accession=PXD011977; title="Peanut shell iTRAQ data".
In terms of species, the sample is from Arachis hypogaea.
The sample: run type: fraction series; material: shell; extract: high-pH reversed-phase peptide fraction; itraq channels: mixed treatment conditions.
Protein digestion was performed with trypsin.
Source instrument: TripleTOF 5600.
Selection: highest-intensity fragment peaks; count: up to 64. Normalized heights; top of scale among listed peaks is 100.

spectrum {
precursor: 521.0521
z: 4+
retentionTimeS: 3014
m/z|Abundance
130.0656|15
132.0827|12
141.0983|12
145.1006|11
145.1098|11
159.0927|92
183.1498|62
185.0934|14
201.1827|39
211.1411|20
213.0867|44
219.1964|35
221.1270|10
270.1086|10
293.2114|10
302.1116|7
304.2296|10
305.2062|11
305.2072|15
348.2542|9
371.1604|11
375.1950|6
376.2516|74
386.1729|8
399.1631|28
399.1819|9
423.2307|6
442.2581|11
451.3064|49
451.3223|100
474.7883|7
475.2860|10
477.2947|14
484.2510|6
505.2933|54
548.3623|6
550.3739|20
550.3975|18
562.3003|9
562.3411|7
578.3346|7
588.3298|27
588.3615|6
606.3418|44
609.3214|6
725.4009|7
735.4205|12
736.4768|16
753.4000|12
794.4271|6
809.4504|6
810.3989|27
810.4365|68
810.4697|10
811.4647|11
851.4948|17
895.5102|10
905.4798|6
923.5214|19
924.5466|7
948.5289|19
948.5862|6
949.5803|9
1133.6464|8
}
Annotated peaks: 159.0927 imm. W, 185.0934 int(PD-CO), 213.0867 int(PD), 348.2542 a1, 376.2516 b1, 451.3223 y1, 477.2947 a2, 505.2933 b2, 550.3975 y2, 578.3346 a3, 588.3298 b3-H2O, 606.3418 b3, 736.4768 y3, 753.4000 b4, 810.4365 b5, 851.4948 y4, 923.5214 b6, 948.5289 y5, 1133.6464 b8
Proposed sequence: (+304.21)-AETFGIPIPDWVK(+304.21), high, 99%
Molecular formula: C85[13C]14H153N21[15N]2O25 | Monoisotopic mass: 2080.1818 Da | Share of listed intensity explained: 52% | Bond coverage: 11 of 12 | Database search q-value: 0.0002